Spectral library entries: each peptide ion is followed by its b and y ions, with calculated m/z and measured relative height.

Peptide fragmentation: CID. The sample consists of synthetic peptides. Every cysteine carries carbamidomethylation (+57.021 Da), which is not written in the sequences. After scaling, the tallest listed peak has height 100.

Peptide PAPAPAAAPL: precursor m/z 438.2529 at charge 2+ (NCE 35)
132.102	2 <y1>
169.097	2 <b2>
229.155	79 <y2>
266.150	1 <b3>
300.192	55 <y3>
337.187	8 <b4>
371.229	3 <y4>
434.240	1 <b5>
505.277	3 <b6>
539.319	9 <y6>
576.314	68 <b7>
610.356	1 <y7>
647.351	100 <b8>
707.409	1 <y8>
744.404	5 <b9>
778.446	1 <y9>

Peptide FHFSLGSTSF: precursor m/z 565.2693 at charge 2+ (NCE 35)
166.086	24 <y1>
253.118	62 <y2>
285.135	14 <b2>
316.663	1 <b5^2+>
345.174	1 <b6^2+>
354.166	23 <y3>
388.690	1 <b7^2+>
432.203	17 <b3>
439.214	4 <b8^2+>
441.198	12 <y4>
482.730	66 <b9^2+>
491.735	3 <y9^2+>
498.219	34 <y5>
519.235	23 <b4>
611.304	23 <y6>
632.319	43 <b5>
689.341	25 <b6>
698.336	12 <y7>
776.373	47 <b7>
845.404	14 <y8>
877.420	75 <b8>
964.452	100 <b9>
982.463	2 <y9>

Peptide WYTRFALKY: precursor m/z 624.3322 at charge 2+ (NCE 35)
182.081	1 <y1>
310.176	13 <y2>
350.150	4 <b2>
399.237	1 <y6^2+>
413.206	1 <b6^2+>
423.260	4 <y3>
449.761	2 <y7^2+>
451.198	2 <b3>
469.748	2 <b7^2+>
494.297	1 <y4>
531.293	2 <y8^2+>
533.795	17 <b8^2+>
607.299	10 <b4>
641.366	1 <y5>
754.367	3 <b5>
797.467	3 <y6>
825.404	19 <b6>
898.515	15 <y7>
938.488	100 <b7>
1061.578	3 <y8>
1066.583	6 <b8>

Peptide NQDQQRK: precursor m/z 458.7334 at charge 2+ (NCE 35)
147.113	5 <y1>
243.109	36 <b2>
280.169	9 <y4^2+>
303.214	13 <y2>
337.683	26 <y5^2+>
358.136	37 <b3>
401.712	36 <y6^2+>
431.272	25 <y3>
486.194	3 <b4>
559.331	87 <y4>
614.253	3 <b5>
674.358	100 <y5>
770.354	17 <b6>
802.417	2 <y6>

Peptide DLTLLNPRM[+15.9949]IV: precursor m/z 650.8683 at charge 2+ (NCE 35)
229.118	2 <b2>
231.170	1 <y2>
316.183	1 <y5^2+>
330.166	8 <b3>
373.205	1 <y6^2+>
378.206	2 <y3>
429.747	2 <y7^2+>
443.250	15 <b4>
462.269	1 <b8^2+>
486.289	7 <y8^2+>
534.307	7 <y4>
535.787	24 <b9^2+>
536.813	26 <y9^2+>
556.334	44 <b5>
592.329	34 <b10^2+>
593.355	23 <y10^2+>
631.360	56 <y5>
670.377	20 <b6>
745.403	100 <y6>
767.430	1 <b7>
858.487	35 <y7>
923.531	4 <b8>
971.571	10 <y8>
1070.566	8 <b9>
1072.618	3 <y9>
1183.650	1 <b10>
1185.702	1 <y10>

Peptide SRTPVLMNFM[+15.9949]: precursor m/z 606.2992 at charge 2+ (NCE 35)
244.140	7 <b2>
313.122	37 <y2>
345.188	17 <b3>
393.221	4 <b7^2+>
427.165	60 <y3>
442.241	1 <b4>
450.242	2 <b8^2+>
523.776	26 <b9^2+>
541.309	76 <b5>
558.205	62 <y4>
562.783	1 <y9^2+>
654.393	80 <b6>
671.289	53 <y5>
770.358	1 <y6>
785.434	100 <b7>
867.410	20 <y7>
899.477	41 <b8>
968.458	10 <y8>
1046.545	35 <b9>

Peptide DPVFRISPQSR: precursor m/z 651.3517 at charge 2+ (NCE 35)
213.087	1 <b2>
262.151	1 <y2>
287.651	1 <y5^2+>
312.155	1 <b3>
344.193	1 <y6^2+>
390.210	1 <y3>
456.751	1 <b8^2+>
459.224	1 <b4>
487.262	1 <y4>
495.778	1 <y8^2+>
545.312	1 <y9^2+>
564.296	1 <b10^2+>
574.294	1 <y5>
593.838	100 <y10^2+>
615.325	1 <b5>
687.378	1 <y6>
728.409	1 <b6>
815.441	1 <b7>
843.480	1 <y7>
990.548	1 <y8>
1040.552	1 <b9>
1127.584	1 <b10>

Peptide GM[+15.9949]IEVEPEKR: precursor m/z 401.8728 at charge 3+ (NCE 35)
152.111	1 <y2^2+>
175.119	2 <y1>
205.064	20 <b2>
265.158	9 <y4^2+>
303.214	5 <y2>
318.148	7 <b3>
329.680	1 <y5^2+>
379.214	12 <y6^2+>
432.257	1 <y3>
443.735	50 <y7^2+>
447.191	2 <b4>
500.277	100 <y8^2+>
515.250	1 <b9^2+>
529.309	3 <y4>
546.259	1 <b5>
573.795	1 <y9^2+>
658.352	1 <y5>
675.302	1 <b6>
757.420	1 <y6>
772.355	1 <b7>
901.397	1 <b8>

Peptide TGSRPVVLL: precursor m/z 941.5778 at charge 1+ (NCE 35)
344.254	3 <y3>
402.210	91 <b4>
443.323	1 <y4>
499.262	3 <b5>
540.376	27 <y5>
598.331	14 <b6>
696.477	15 <y6>
697.399	28 <b7>
783.509	17 <y7>
810.483	100 <b8>
840.530	14 <y8>

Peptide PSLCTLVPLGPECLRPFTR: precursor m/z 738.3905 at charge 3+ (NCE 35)
276.167	1 <y2>
298.176	2 <b3>
395.240	1 <y6^2+>
423.235	1 <y3>
458.207	4 <b4>
475.255	1 <y7^2+>
520.288	2 <y4>
539.777	2 <y8^2+>
559.254	3 <b5>
588.303	4 <y9^2+>
616.814	6 <y10^2+>
672.339	9 <b6>
673.356	6 <y11^2+>
676.389	4 <y5>
721.882	100 <y12^2+>
771.407	45 <b7>
771.417	45 <y13^2+>
789.473	1 <y6>
827.958	24 <y14^2+>
847.442	1 <b15^2+>
868.460	2 <b8>
895.968	2 <b16^2+>
958.498	28 <y16^2+>
969.502	3 <b17^2+>
981.544	1 <b9>
1020.026	2 <b18^2+>
1038.565	1 <b10>
1058.556	10 <y18^2+>
1078.546	1 <y8>
1135.618	1 <b11>
1175.599	1 <y9>
1232.620	1 <y10>
1264.661	1 <b12>
1345.704	1 <y11>
1424.691	1 <b13>
1442.757	1 <y12>

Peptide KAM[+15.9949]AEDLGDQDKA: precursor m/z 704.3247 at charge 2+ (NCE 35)
218.150	5 <y2>
317.146	2 <y6^2+>
333.177	5 <y3>
347.175	6 <b3>
388.186	2 <b7^2+>
418.212	4 <b4>
431.201	1 <y8^2+>
461.235	16 <y4>
474.211	1 <b9^2+>
531.241	4 <y10^2+>
547.254	11 <b5>
576.262	8 <y5>
595.753	8 <b11^2+>
604.759	8 <y11^2+>
633.284	25 <y6>
640.277	6 <y12^2+>
659.801	100 <b12^2+>
662.281	51 <b6>
746.368	40 <y7>
775.365	20 <b7>
832.387	8 <b8>
861.395	19 <y8>
947.414	40 <b9>
990.437	5 <y9>
1061.475	20 <y10>
1075.472	14 <b10>
1190.499	38 <b11>
1208.510	7 <y11>
1279.547	11 <y12>

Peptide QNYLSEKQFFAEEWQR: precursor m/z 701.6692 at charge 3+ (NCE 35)
243.109	4 <b2>
245.132	1 <y3^2+>
303.178	10 <y2>
309.653	1 <y4^2+>
374.175	3 <y5^2+>
406.172	10 <b3>
409.693	6 <y6^2+>
432.217	2 <b7^2+>
483.227	12 <y7^2+>
489.257	46 <y3>
496.246	2 <b8^2+>
519.256	7 <b4>
556.762	9 <y8^2+>
569.780	15 <b9^2+>
606.288	4 <b5>
618.299	46 <y4>
620.791	21 <y9^2+>
643.314	12 <b10^2+>
678.833	14 <b11^2+>
684.838	23 <y10^2+>
735.331	12 <b6>
743.354	9 <b12^2+>
747.342	65 <y5>
749.360	21 <y11^2+>
792.876	77 <y12^2+>
807.875	14 <b13^2+>
818.379	100 <y6>
849.418	55 <y13^2+>
863.426	6 <b7>
900.915	3 <b14^2+>
930.949	66 <y14^2+>
965.448	67 <y7>
987.971	3 <y15^2+>
991.484	3 <b8>
1112.516	21 <y8>
1138.553	3 <b9>
1240.575	3 <y9>
1285.621	1 <b10>
1356.658	1 <b11>
1485.701	1 <b12>
1584.744	1 <y12>

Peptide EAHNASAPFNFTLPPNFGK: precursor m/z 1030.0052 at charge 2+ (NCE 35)
338.146	1 <b3>
351.203	2 <y3>
452.189	2 <b4>
463.212	1 <b9^2+>
465.246	1 <y4>
520.233	1 <b10^2+>
523.226	7 <b5>
562.298	4 <y5>
610.258	2 <b6>
641.335	10 <y11^2+>
644.291	1 <b12^2+>
659.351	100 <y6>
681.295	18 <b7>
700.833	1 <b13^2+>
725.380	1 <y13^2+>
749.360	1 <b14^2+>
768.896	2 <y14^2+>
772.435	6 <y7>
778.348	1 <b8>
804.414	1 <y15^2+>
861.436	1 <y16^2+>
873.483	6 <y8>
925.416	2 <b9>
928.442	1 <b17^2+>
929.965	21 <y17^2+>
956.952	3 <b18^2+>
965.484	7 <y18^2+>
1020.551	18 <y9>
1039.459	1 <b10>
1134.594	3 <y10>
1186.528	5 <b11>
1281.663	2 <y11>
1287.575	4 <b12>
1378.715	53 <y12>
1400.659	69 <b13>
1449.753	12 <y13>
1497.712	2 <b14>
1536.785	13 <y14>
1607.822	5 <y15>
1708.808	1 <b16>
1721.865	3 <y16>
1855.876	1 <b17>
1912.898	1 <b18>